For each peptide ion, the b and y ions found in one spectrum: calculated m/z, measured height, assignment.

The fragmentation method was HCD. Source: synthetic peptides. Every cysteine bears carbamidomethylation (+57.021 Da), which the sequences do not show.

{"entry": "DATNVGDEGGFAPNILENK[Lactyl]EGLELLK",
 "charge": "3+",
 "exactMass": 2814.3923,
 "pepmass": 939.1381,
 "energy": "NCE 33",
 "peak_list": [[147.113, 100.0, "y(1)"], [187.071, 29.7, "b(2)"], [260.197, 53.8, "y(2)"], [288.119, 44.5, "b(3)"], [373.281, 29.4, "y(3)"], [402.162, 24.6, "b(4)"], [501.230, 57.1, "b(5)"], [502.324, 32.6, "y(4)"], [672.429, 59.5, "y(6)"], [801.472, 53.4, "y(7)"], [802.321, 15.7, "b(8)"], [916.364, 19.0, "b(10)"], [1001.588, 30.8, "y(8)"], [1063.433, 15.9, "b(11)"], [1115.631, 57.5, "y(9)"], [1134.470, 31.1, "b(12)"], [1244.673, 61.7, "y(10)"], [1357.757, 56.2, "y(11)"], [1681.937, 25.4, "y(14)"]]}

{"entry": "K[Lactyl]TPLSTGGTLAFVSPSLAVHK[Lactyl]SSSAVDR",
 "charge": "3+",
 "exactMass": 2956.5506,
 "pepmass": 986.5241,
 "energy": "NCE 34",
 "peak_list": [[175.119, 72.9, "y(1)"], [290.146, 7.8, "y(2)"], [302.171, 59.3, "b(2)"], [399.224, 22.4, "b(3)"], [529.765, 30.2, "y(9)^2+"], [614.818, 8.7, "y(11)^2+"], [634.315, 14.3, "y(6)"], [671.360, 9.5, "y(12)^2+"], [721.348, 43.3, "y(7)"], [763.402, 48.8, "y(14)^2+"], [806.918, 63.7, "y(15)^2+"], [856.452, 26.5, "y(16)^2+"], [921.464, 67.3, "y(8)"], [929.987, 36.1, "y(17)^2+"], [965.505, 43.4, "y(18)^2+"], [1022.047, 12.8, "y(19)^2+"], [1058.522, 100.0, "y(9)"], [1129.592, 21.1, "y(22)^2+"], [1157.591, 41.6, "y(10)"], [1180.116, 16.4, "y(23)^2+"], [1223.632, 20.1, "y(24)^2+"], [1228.628, 44.3, "y(11)"], [1328.701, 22.5, "y(26)^2+"], [1428.744, 17.0, "y(13)"], [1525.797, 98.8, "y(14)"], [1612.829, 87.7, "y(15)"], [1711.897, 36.6, "y(16)"], [1930.003, 14.0, "y(18)"]]}

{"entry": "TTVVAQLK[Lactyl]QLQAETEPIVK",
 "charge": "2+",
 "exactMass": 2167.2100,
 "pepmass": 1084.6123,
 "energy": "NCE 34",
 "peak_list": [[147.113, 11.2, "y(1)"], [203.103, 11.1, "b(2)"], [246.181, 25.6, "y(2)"], [302.171, 24.6, "b(3)"], [359.265, 2.7, "y(3)"], [401.239, 15.7, "b(4)"], [456.318, 100.0, "y(4)"], [472.277, 7.2, "b(5)"], [564.319, 5.5, "y(10)^2+"], [585.361, 8.6, "y(5)"], [600.335, 7.3, "b(6)"], [677.390, 3.8, "b(12)^2+"], [686.408, 16.8, "y(6)"], [713.419, 9.3, "b(7)"], [815.451, 14.1, "y(7)"], [886.488, 24.9, "y(8)"], [913.535, 3.3, "b(8)"], [1014.547, 15.5, "y(9)"], [1127.631, 21.3, "y(10)"], [1255.689, 23.1, "y(11)"], [1455.805, 24.0, "y(12)"], [1568.889, 11.3, "y(13)"], [1696.948, 8.4, "y(14)"], [1767.985, 9.1, "y(15)"]]}

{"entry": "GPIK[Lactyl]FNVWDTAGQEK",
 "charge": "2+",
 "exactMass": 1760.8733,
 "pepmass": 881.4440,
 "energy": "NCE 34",
 "peak_list": [[147.113, 70.2, "y(1)"], [155.081, 100.0, "b(2)"], [268.166, 29.2, "b(3)"], [276.155, 12.6, "y(2)"], [461.235, 59.5, "y(4)"], [468.282, 42.7, "b(4)"], [532.273, 30.7, "y(5)"], [615.350, 10.4, "b(5)"], [633.320, 60.7, "y(6)"], [748.347, 48.9, "y(7)"], [934.427, 79.2, "y(8)"], [1147.538, 65.6, "y(10)"], [1294.606, 77.4, "y(11)"], [1494.722, 27.2, "y(12)"]]}

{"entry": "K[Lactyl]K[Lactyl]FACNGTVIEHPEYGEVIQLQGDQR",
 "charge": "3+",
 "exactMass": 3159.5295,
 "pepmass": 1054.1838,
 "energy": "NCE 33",
 "peak_list": [[175.119, 87.4, "y(1)"], [201.123, 17.9, "b(2)^2+"], [303.178, 99.9, "y(2)"], [401.239, 74.6, "b(2)"], [475.226, 20.6, "y(4)"], [548.308, 47.5, "b(3)"], [844.427, 28.7, "y(7)"], [884.934, 28.7, "y(15)^2+"], [957.511, 20.2, "y(8)"], [1242.644, 27.2, "y(11)"], [1631.802, 100.0, "y(14)"], [1768.861, 21.1, "y(15)"], [1897.904, 24.6, "y(16)"]]}